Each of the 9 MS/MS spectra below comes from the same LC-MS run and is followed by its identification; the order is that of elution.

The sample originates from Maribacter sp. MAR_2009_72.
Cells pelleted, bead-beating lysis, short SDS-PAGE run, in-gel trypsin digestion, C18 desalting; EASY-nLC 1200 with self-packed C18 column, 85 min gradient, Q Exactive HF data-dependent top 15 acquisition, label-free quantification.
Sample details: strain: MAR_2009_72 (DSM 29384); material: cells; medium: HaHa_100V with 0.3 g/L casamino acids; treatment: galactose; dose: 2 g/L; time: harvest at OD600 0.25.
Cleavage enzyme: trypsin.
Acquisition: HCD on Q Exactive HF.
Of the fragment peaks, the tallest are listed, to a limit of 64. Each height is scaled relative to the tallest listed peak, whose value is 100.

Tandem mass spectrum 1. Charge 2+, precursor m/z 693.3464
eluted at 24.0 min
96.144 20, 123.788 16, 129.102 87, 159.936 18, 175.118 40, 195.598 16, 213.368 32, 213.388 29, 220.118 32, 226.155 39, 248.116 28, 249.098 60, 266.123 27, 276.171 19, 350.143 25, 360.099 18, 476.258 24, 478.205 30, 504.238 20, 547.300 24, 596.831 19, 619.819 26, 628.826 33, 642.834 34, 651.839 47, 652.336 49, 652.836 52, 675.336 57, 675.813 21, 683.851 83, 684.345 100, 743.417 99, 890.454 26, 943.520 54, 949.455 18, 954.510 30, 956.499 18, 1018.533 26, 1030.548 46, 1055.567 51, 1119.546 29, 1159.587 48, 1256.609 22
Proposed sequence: QHTQM(+15.99)PVALGMR isolated at M+1 (near certain, 99%)
Calculated monoisotopic mass: 1383.6751 Da; Share of listed intensity explained: 49%; Cleavages seen: 8 of 11; Neutral mass: 1384.678 Da (M+1 peak)
Peaks accounted for:
| m/z | ion |
|---|---|
| 175.118 | y1 |
| 248.116 | b2-H2O |
| 249.098 | b2-NH3 |
| 266.123 | b2 |
| 350.143 | b3-NH3 |
| 476.258 | y4 |
| 478.205 | b4-NH3 |
| 547.300 | y5 |
| 619.819 | y11-H2O^2 |
| 628.826 | y11^2 |
| 683.851 | precursor-H2O^2 |
| 684.345 | precursor-NH3^2 |
| 743.417 | y7 |
| 890.454 | y8 |
| 954.510 | y9-CH4SO |
| 1018.533 | y9 |
| 1055.567 | y10-CH4SO |
| 1119.546 | y10 |
| 1256.609 | y11 |

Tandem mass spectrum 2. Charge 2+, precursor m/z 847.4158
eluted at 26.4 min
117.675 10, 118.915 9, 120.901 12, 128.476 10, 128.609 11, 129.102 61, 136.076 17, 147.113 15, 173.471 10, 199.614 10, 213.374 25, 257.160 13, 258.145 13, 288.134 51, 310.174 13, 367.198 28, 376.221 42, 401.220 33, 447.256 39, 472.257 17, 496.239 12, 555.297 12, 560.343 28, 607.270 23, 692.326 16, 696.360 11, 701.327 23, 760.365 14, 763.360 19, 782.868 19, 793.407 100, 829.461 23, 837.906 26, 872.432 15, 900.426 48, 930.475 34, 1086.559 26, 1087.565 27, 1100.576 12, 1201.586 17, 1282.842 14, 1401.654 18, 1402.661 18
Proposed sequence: KYAEDGVHPTVEGYK isolated at M+1 (near certain, 99%)
Calculated monoisotopic mass: 1691.8155 Da; Share of listed intensity explained: 58%; Cleavages seen: 11 of 14; Neutral mass: 1692.817 Da (M+1 peak)
Peaks accounted for:
| m/z | ion |
|---|---|
| 129.102 | y1-H2O |
| 136.076 | immonium Y |
| 147.113 | y1 |
| 310.174 | y2 |
| 367.198 | y3 |
| 496.239 | y4 |
| 607.270 | b5 |
| 692.326 | b13^2 |
| 696.360 | y6 |
| 701.327 | y13^2 |
| 763.360 | b7 |
| 782.868 | y14^2 |
| 793.407 | y7 |
| 837.906 | precursor-H2O^2 |
| 900.426 | b8 |
| 930.475 | y8 |
| 1086.559 | y10 |
| 1087.565 | y10+i |
| 1201.586 | y11 |
| 1401.654 | y13 |
| 1402.661 | y13+i |

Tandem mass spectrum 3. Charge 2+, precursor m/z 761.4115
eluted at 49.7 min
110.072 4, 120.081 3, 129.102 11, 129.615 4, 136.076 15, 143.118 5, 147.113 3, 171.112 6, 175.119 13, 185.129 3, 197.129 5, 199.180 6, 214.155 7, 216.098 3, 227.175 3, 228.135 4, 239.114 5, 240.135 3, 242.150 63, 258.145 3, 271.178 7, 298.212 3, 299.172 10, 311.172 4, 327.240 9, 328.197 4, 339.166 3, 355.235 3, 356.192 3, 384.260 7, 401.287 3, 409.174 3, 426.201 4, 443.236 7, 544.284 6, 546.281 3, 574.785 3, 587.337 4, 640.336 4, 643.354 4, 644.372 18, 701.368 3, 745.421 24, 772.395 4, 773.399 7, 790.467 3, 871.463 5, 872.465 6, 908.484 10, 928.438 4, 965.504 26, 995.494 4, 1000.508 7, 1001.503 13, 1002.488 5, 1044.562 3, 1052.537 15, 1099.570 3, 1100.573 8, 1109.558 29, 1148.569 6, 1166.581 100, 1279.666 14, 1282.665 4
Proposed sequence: AGIIGGSGYTGGELIR isolated at M+1 (near certain, 99%)
Calculated monoisotopic mass: 1519.7995 Da; Share of listed intensity explained: 70%; Cleavages seen: 10 of 15; Neutral mass: 1520.808 Da (M+1 peak)
Peaks accounted for:
| m/z | ion |
|---|---|
| 136.076 | immonium Y |
| 143.118 | int GI-CO |
| 171.112 | int GI |
| 175.119 | y1 |
| 199.180 | int II-CO |
| 214.155 | a3 |
| 216.098 | int TGG |
| 227.175 | int II |
| 228.135 | int IGG |
| 242.150 | b3 |
| 271.178 | y2-NH3 |
| 327.240 | a4 |
| 355.235 | b4 |
| 384.260 | y3-NH3 |
| 401.287 | y3 |
| 409.174 | int SGYT |
| 546.281 | y11-H2O^2 |
| 574.785 | y12-H2O^2 |
| 640.336 | y13^2 |
| 644.372 | y6 |
| 745.421 | y7 |
| 908.484 | y8 |
| 965.504 | y9 |
| 1052.537 | y10 |
| 1109.558 | y11 |
| 1148.569 | y12-H2O |
| 1166.581 | y12 |
| 1279.666 | y13 |

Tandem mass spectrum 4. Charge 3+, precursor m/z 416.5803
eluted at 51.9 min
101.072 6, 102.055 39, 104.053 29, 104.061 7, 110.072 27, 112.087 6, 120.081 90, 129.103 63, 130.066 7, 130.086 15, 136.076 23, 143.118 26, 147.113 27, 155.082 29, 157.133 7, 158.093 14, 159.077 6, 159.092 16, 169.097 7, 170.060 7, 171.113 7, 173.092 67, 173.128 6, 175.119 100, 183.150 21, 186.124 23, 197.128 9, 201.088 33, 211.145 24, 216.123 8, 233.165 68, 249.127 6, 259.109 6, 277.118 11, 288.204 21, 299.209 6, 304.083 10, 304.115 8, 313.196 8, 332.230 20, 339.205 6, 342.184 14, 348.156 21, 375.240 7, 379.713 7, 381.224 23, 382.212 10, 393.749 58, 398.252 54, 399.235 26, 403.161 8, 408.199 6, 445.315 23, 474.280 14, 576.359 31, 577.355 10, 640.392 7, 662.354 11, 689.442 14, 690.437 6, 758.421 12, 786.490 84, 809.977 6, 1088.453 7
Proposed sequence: AEFIPLMIGKK isolated at M+1 (near certain, 99%)
Calculated monoisotopic mass: 1245.7155 Da; Share of listed intensity explained: 46%; Cleavages seen: 8 of 10; Neutral mass: 1246.719 Da (M+1 peak)
Peaks accounted for:
| m/z | ion |
|---|---|
| 102.055 | immonium E |
| 104.053 | immonium M |
| 120.081 | immonium F |
| 129.103 | y1-H2O |
| 130.086 | y1-NH3 |
| 147.113 | y1 |
| 173.092 | a2 |
| 201.088 | b2 |
| 299.209 | int IGK |
| 332.230 | y3 |
| 342.184 | int PLM |
| 348.156 | b3 |
| 393.749 | y7^2 |
| 445.315 | y4 |
| 576.359 | y5 |
| 689.442 | y6 |
| 786.490 | y7 |

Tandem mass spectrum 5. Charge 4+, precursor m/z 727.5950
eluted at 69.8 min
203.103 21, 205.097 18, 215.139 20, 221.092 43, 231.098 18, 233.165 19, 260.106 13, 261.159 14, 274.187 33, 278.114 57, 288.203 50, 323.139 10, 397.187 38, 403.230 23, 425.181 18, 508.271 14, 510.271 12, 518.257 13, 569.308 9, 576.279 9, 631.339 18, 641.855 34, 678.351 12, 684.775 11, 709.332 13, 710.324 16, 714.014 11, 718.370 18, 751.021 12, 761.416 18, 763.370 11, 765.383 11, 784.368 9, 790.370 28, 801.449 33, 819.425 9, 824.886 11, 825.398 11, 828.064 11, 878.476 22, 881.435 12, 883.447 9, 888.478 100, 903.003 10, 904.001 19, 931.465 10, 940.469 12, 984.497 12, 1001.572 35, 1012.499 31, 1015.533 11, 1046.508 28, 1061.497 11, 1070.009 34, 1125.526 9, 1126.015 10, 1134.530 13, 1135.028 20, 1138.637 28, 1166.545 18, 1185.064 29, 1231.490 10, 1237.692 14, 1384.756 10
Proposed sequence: GYGFITEDGSNEDHFVHISGLIDEVR isolated at M+1 (near certain, 99%)
Calculated monoisotopic mass: 2905.3519 Da; Share of listed intensity explained: 63%; Cleavages seen: 19 of 25; Neutral mass: 2906.351 Da (M+1 peak)
Peaks accounted for:
| m/z | ion |
|---|---|
| 203.103 | int TE-CO |
| 205.097 | int GF |
| 215.139 | int IT |
| 221.092 | b2 |
| 231.098 | int TE |
| 233.165 | int FI-CO |
| 260.106 | b3-H2O |
| 261.159 | int FI |
| 274.187 | y2 |
| 278.114 | b3 |
| 397.187 | a4 |
| 403.230 | y3 |
| 425.181 | b4 |
| 518.257 | y4 |
| 631.339 | y5 |
| 761.416 | y13^2 |
| 790.370 | y21^3 |
| 801.449 | y7 |
| 828.064 | y22^3 |
| 883.447 | y15^2 |
| 888.478 | y8 |
| 931.465 | y16-H2O^2 |
| 940.469 | y16^2 |
| 1001.572 | y9 |
| 1012.499 | y18^2 |
| 1061.497 | y19-NH3^2 |
| 1070.009 | y19^2 |
| 1125.526 | y20-H2O^2 |
| 1126.015 | y20-NH3^2 |
| 1134.530 | y20^2 |
| 1135.028 | y20^2+i |
| 1185.064 | y21^2 |
| 1237.692 | y11 |
| 1384.756 | y12 |

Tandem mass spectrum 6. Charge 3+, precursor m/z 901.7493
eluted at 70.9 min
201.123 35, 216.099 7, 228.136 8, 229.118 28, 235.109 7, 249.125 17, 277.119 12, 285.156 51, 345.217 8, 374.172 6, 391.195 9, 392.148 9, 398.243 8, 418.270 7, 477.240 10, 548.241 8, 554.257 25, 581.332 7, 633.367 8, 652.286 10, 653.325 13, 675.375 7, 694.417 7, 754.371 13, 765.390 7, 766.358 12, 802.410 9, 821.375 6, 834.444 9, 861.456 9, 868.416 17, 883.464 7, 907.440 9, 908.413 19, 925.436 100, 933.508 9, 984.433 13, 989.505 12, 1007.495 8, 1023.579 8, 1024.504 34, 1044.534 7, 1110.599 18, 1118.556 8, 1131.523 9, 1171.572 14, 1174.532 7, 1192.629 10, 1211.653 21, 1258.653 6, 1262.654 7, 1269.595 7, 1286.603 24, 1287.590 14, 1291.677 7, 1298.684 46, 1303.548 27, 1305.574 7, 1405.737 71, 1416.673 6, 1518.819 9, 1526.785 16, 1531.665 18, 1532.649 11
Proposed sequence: VEEGDKYYFGDIDFVGNTVYTDR isolated at M+1 (near certain, 99%)
Calculated monoisotopic mass: 2701.2184 Da; Share of listed intensity explained: 42%; Cleavages seen: 13 of 22; Neutral mass: 2702.226 Da (M+1 peak)
Peaks accounted for:
| m/z | ion |
|---|---|
| 201.123 | a2 |
| 216.099 | int NT |
| 229.118 | b2 |
| 374.172 | y3-NH3 |
| 391.195 | y3 |
| 554.257 | y4 |
| 653.325 | y5 |
| 754.371 | y6 |
| 821.375 | b7 |
| 868.416 | y7 |
| 908.413 | y8-NH3 |
| 925.436 | y8 |
| 984.433 | b8 |
| 1024.504 | y9 |
| 1171.572 | y10 |
| 1286.603 | y11 |
| 1303.548 | b11 |
| 1531.665 | b13 |

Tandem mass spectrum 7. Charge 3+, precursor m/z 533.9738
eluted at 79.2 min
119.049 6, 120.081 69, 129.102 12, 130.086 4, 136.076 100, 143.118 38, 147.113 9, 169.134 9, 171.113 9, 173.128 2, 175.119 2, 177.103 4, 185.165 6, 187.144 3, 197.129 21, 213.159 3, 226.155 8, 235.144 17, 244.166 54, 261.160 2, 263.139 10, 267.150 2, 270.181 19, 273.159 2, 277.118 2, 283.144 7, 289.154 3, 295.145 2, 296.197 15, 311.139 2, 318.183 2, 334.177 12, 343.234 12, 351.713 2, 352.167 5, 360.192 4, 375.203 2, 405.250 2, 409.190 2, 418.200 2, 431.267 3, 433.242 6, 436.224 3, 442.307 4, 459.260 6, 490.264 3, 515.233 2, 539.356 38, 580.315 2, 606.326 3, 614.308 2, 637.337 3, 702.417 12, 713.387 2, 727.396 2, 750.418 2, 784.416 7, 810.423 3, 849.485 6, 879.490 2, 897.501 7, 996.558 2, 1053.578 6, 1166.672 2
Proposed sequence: GIYVIGFFYPVVPK isolated at M+1 (near certain, 99%)
Calculated monoisotopic mass: 1597.8908 Da; Share of listed intensity explained: 88%; Cleavages seen: 12 of 13; Neutral mass: 1598.900 Da (M+1 peak)
Peaks accounted for:
| m/z | ion |
|---|---|
| 120.081 | immonium F |
| 129.102 | y1-H2O |
| 130.086 | y1-NH3 |
| 136.076 | immonium Y |
| 143.118 | a2 |
| 147.113 | y1 |
| 169.134 | int PV-CO |
| 171.113 | b2 |
| 185.165 | int VI-CO |
| 197.129 | int PV |
| 213.159 | int VI |
| 226.155 | y2-H2O |
| 235.144 | int YV-CO |
| 244.166 | y2 |
| 263.139 | int YV |
| 267.150 | int FF-CO |
| 270.181 | y5^2 |
| 283.144 | int FY-CO |
| 295.145 | int FF |
| 296.197 | int PVV |
| 311.139 | int FY |
| 318.183 | int IGF |
| 334.177 | b3 |
| 343.234 | y3 |
| 351.713 | y6^2 |
| 352.167 | int GFF |
| 360.192 | int YPV |
| 405.250 | a4 |
| 433.242 | b4 |
| 442.307 | y4 |
| 459.260 | int YPVV |
| 490.264 | y8-NH3^2 |
| 515.233 | int GFFY |
| 539.356 | y5 |
| 702.417 | y6 |
| 750.418 | b7 |
| 849.485 | y7 |
| 996.558 | y8 |
| 1053.578 | y9 |
| 1166.672 | y10 |

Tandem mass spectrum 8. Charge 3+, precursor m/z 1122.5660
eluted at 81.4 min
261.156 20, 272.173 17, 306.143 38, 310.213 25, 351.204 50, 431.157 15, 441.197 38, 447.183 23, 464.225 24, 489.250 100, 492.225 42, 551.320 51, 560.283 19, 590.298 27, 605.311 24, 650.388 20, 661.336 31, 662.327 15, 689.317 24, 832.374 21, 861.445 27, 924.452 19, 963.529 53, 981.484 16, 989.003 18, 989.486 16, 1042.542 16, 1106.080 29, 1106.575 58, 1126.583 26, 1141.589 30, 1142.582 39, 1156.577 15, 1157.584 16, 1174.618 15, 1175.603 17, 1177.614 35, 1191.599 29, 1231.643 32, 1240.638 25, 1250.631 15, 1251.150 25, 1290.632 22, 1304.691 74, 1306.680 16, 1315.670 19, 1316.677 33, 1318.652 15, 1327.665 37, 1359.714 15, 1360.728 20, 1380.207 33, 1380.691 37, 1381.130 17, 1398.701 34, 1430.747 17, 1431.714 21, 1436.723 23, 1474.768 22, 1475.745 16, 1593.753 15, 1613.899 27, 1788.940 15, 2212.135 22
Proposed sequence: TGFWIEEFAAPYYSLLDKGAEITVATPMGGK isolated at M+3 (near certain, 99%)
Calculated monoisotopic mass: 3361.6581 Da; Share of listed intensity explained: 32%; Cleavages seen: 15 of 30; Neutral mass: 3364.676 Da (M+3 peak)
Peaks accounted for:
| m/z | ion |
|---|---|
| 261.156 | y3 |
| 306.143 | b3 |
| 489.250 | y5 |
| 492.225 | b4 |
| 590.298 | y6 |
| 605.311 | b5 |
| 661.336 | y7 |
| 861.445 | y9 |
| 1106.080 | y21^2 |
| 1106.575 | y21^2+i |
| 1141.589 | y22^2 |
| 1157.584 | y12-NH3 |
| 1174.618 | y12 |
| 1231.643 | y13 |
| 1250.631 | y24^2 |
| 1359.714 | y14 |
| 1360.728 | y14+i |
| 1474.768 | y15 |

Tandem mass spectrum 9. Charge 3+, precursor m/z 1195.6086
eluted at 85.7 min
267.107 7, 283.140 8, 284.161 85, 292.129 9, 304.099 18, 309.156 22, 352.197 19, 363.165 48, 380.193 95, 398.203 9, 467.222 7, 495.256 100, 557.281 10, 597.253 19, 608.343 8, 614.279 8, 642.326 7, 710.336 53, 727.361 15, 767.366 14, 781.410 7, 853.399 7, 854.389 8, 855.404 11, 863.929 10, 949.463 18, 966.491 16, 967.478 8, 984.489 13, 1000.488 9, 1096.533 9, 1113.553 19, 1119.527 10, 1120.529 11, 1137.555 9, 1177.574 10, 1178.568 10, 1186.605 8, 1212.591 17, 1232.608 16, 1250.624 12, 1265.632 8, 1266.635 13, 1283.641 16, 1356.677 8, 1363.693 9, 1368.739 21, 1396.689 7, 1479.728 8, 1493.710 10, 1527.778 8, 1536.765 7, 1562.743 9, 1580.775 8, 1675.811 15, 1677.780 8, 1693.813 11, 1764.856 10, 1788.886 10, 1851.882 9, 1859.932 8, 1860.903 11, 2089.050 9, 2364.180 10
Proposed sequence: QLEENIGSIEVALSNEIIDEIEAIHESIPNPAP isolated at M+1 (very likely, 90%)
Calculated monoisotopic mass: 3582.7941 Da; Share of listed intensity explained: 61%; Cleavages seen: 10 of 32; Neutral mass: 3583.804 Da (M+1 peak)
Peaks accounted for:
| m/z | ion |
|---|---|
| 267.107 | int HE |
| 283.140 | int NPA |
| 284.161 | y3 |
| 309.156 | int PNP |
| 380.193 | y4-H2O |
| 398.203 | y4 |
| 467.222 | int IHES |
| 495.256 | y5 |
| 597.253 | b5-NH3 |
| 608.343 | y6 |
| 614.279 | b5 |
| 710.336 | b6-NH3 |
| 727.361 | b6 |
| 767.366 | b7-NH3 |
| 853.399 | b8-H2O |
| 854.389 | b8-NH3 |
| 863.929 | y16-H2O^2 |
| 966.491 | b9-H2O |
| 967.478 | b9-NH3 |
| 984.489 | b9 |
| 1096.533 | b10-NH3 |
| 1113.553 | b10 |
| 1186.605 | y22^2 |
| 1212.591 | b11 |
| 1265.632 | b12-H2O |
| 1266.635 | b12-NH3 |
| 1283.641 | b12 |
| 1479.728 | b27-H2O^2 |
| 1536.765 | b28-NH3^2 |
| 1580.775 | b15-NH3 |